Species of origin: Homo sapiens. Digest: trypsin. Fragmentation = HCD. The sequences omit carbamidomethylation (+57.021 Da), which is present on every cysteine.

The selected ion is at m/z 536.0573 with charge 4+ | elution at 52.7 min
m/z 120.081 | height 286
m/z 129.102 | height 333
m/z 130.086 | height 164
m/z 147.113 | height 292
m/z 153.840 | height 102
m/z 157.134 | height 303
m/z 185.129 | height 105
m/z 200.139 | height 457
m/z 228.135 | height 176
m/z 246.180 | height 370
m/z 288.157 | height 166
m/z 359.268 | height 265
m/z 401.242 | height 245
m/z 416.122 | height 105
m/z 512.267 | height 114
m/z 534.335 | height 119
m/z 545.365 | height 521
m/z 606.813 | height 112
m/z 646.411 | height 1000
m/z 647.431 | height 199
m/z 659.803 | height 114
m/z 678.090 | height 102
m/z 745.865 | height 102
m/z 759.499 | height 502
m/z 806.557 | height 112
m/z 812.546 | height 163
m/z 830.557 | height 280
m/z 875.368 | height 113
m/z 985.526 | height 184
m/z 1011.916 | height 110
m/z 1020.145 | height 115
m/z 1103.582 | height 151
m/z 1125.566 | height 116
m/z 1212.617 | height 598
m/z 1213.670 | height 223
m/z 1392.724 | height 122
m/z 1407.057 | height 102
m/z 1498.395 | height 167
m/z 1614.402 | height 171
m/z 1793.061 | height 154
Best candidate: NLFHRAISESGVALTSVLVK (high, 90%)
PTMs: none
Molecular formula: C96H161N27O28
Intensity explained: 66%
Bonds covered: 9 of 19
Assigned peaks:
m/z 120.081 | height 286 | ann imm F
m/z 129.102 | height 333 | ann y1-H2O
m/z 130.086 | height 164 | ann y1-NH3
m/z 147.113 | height 292 | ann y1
m/z 153.840 | height 102 | ann n/a
m/z 157.134 | height 303 | ann int(AI-CO)
m/z 185.129 | height 105 | ann int(AI)
m/z 200.139 | height 457 | ann a2
m/z 228.135 | height 176 | ann b2
m/z 246.180 | height 370 | ann y2
m/z 288.157 | height 166 | ann int(TSV)
m/z 359.268 | height 265 | ann y3
m/z 401.242 | height 245 | ann int(LTSV)
m/z 416.122 | height 105 | ann n/a
m/z 512.267 | height 114 | ann b4
m/z 534.335 | height 119 | ann n/a
m/z 545.365 | height 521 | ann y5
m/z 606.813 | height 112 | ann b11++
m/z 646.411 | height 1000 | ann y6
m/z 647.431 | height 199 | ann n/a
m/z 659.803 | height 114 | ann n/a
m/z 678.090 | height 102 | ann n/a
m/z 745.865 | height 102 | ann n/a
m/z 759.499 | height 502 | ann y7
m/z 806.557 | height 112 | ann n/a
m/z 812.546 | height 163 | ann n/a
m/z 830.557 | height 280 | ann n/a
m/z 875.368 | height 113 | ann n/a
m/z 985.526 | height 184 | ann n/a
m/z 1011.916 | height 110 | ann n/a
m/z 1020.145 | height 115 | ann n/a
m/z 1103.582 | height 151 | ann n/a
m/z 1125.566 | height 116 | ann n/a
m/z 1212.617 | height 598 | ann b11
m/z 1213.670 | height 223 | ann n/a
m/z 1392.724 | height 122 | ann n/a
m/z 1407.057 | height 102 | ann n/a
m/z 1498.395 | height 167 | ann n/a
m/z 1614.402 | height 171 | ann n/a
m/z 1793.061 | height 154 | ann n/a